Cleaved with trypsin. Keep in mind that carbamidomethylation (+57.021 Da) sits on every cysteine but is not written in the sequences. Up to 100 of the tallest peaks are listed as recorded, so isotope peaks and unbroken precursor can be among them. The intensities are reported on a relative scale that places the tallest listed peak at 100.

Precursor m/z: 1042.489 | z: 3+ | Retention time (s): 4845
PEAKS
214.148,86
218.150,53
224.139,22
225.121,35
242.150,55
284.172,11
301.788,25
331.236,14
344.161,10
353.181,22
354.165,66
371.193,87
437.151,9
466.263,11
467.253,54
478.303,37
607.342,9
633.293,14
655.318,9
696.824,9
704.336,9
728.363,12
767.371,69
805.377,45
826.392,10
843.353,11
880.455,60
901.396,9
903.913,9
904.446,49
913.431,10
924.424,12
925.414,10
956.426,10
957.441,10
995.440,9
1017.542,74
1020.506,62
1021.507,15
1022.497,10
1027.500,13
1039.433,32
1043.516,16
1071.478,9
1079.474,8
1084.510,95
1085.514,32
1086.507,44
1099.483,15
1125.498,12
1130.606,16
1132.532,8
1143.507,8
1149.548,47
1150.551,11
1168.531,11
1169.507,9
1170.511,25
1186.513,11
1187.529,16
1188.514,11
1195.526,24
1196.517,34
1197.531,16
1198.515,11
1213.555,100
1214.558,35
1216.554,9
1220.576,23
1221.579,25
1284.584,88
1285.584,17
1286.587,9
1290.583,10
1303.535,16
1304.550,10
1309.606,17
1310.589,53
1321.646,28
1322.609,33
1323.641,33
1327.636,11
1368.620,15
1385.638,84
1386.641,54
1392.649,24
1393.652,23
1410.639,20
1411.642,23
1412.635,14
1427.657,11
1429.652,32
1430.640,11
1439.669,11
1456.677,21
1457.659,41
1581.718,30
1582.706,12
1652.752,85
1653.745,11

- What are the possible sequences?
  1. QLELFDGDSHALTGNAATAEGM(ox)LCEFIAK, 99%

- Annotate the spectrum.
  m/z 218.15: y_2
m/z 224.14: b_2-18
m/z 225.12: b_2-17
m/z 242.15: b_2
m/z 331.24: y_3
m/z 353.18: b_3-18
m/z 354.17: b_3-17
m/z 371.19: b_3
m/z 466.26: b_4-18
m/z 467.25: b_4-17
m/z 478.30: y_4
m/z 607.34: y_5
m/z 655.32: b_12-17(2+)
m/z 728.36: b_6-18
m/z 767.37: y_6
m/z 826.39: b_16-18(2+)
m/z 880.46: y_7
m/z 901.40: b_8-17
m/z 1027.50: y_8
m/z 1084.51: y_9
m/z 1085.51: y_9 isotope
m/z 1125.50: b_10-17
m/z 1195.53: b_11-18
m/z 1196.52: b_11-17
m/z 1197.53: b_11-17 isotope
m/z 1213.56: b_11
m/z 1214.56: b_11 isotope
m/z 1284.58: y_11
m/z 1285.58: y_11 isotope
m/z 1286.59: y_11 2nd isotope
m/z 1309.61: b_12-17
m/z 1321.65: y_12-64
m/z 1368.62: y_12-17
m/z 1385.64: y_12
m/z 1386.64: y_12 isotope
m/z 1410.64: b_13-17
m/z 1411.64: b_13-17 isotope
m/z 1412.64: b_13-17 2nd isotope
m/z 1427.66: b_13
m/z 1439.67: y_13-17
m/z 1456.68: y_13
m/z 1581.72: b_15-17
m/z 1652.75: b_16-17
m/z 1653.75: b_16-17 isotope
Looks chimeric with: VAVPVENEDGTTGVAWDEQIIVTASFDHK, charge 3, m/z 1043.18; its peaks: y_2 284.17, y_5 633.29, y_6 704.34, y_7 805.38, y_8 904.45